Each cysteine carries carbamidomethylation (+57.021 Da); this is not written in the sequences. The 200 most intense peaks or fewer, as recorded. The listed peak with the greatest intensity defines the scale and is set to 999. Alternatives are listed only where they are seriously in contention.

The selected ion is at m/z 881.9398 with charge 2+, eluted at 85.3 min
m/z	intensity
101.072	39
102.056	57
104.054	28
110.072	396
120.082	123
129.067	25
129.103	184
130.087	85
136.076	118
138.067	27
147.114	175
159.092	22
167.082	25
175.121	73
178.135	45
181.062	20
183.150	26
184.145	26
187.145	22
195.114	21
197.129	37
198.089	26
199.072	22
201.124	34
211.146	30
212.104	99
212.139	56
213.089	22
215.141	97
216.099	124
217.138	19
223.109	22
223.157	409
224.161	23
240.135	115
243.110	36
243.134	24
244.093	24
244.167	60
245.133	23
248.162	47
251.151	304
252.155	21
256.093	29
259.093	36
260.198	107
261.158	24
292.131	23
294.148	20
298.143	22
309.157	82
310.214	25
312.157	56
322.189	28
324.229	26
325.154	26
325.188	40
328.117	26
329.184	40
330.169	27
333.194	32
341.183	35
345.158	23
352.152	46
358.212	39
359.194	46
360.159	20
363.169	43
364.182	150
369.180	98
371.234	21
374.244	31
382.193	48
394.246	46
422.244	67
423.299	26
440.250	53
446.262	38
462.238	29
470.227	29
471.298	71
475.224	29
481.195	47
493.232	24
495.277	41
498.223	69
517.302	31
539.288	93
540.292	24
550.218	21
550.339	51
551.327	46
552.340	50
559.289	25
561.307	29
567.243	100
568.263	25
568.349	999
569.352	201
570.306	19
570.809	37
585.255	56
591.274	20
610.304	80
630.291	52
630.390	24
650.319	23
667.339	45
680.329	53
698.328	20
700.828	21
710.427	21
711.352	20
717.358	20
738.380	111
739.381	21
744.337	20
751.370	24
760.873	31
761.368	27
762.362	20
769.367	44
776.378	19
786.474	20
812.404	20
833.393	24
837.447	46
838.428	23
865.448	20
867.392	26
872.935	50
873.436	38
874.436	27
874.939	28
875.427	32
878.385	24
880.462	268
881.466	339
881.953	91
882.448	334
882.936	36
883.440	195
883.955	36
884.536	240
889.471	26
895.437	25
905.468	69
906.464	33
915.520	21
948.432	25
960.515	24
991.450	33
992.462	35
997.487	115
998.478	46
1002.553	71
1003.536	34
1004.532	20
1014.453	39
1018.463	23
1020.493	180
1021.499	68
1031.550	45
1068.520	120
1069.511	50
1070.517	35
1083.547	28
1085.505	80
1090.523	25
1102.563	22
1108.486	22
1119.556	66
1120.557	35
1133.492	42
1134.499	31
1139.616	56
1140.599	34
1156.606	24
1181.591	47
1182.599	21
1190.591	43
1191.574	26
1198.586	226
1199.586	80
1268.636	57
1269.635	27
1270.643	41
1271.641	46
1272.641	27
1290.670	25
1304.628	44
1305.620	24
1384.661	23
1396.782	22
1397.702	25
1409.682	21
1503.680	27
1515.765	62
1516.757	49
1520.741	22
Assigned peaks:
102.056 → a1
104.054 → imm. M
110.072 → imm. H
129.103 → y1-H2O
130.087 → y1-NH3
136.076 → imm. Y
147.114 → y1
215.141 → a2
243.134 → b2
260.198 → y2
312.157 → b3-H2O
330.169 → b3
371.234 → y3-H2O
446.262 → y4
475.224 → b4-H2O
493.232 → b4
517.302 → y5
561.307 → y11-H2O^2
567.243 → b10^2
570.306 → y11^2
630.390 → y6
650.319 → b12-H2O^2
717.358 → y13^2
760.873 → y14^2
761.368 → y14^2 13C
786.474 → y8
872.935 → prec-H2O^2
873.436 → prec-H2O^2 13C
915.520 → y9
1002.553 → y10
1133.492 → b10
1134.499 → b10 13C
1139.616 → y11
1270.643 → y12
1271.641 → y12 13C
1272.641 → y12 13C2
1503.680 → b14
1520.741 → y14
Match: EISYMHSEGVLAGELK (prob. 99%)
PTMs: none
Formula: C77H123N19O26S
Theoretical neutral mass: 1761.8607 Da
Precursor mass error: +2.4 ppm
Matched intensity: 19%
Taxon: Candida albicans
Stretches of unproven order: E1-I2, G9-V10, G13-E14

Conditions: Taxonomy: Candida albicans. Experimental condition: material: isolated mitochondria; extract: FASP trypsin digest. The enzyme used for digestion was trypsin. The instrument was LTQ Orbitrap Elite, and the fragmentation method was HCD.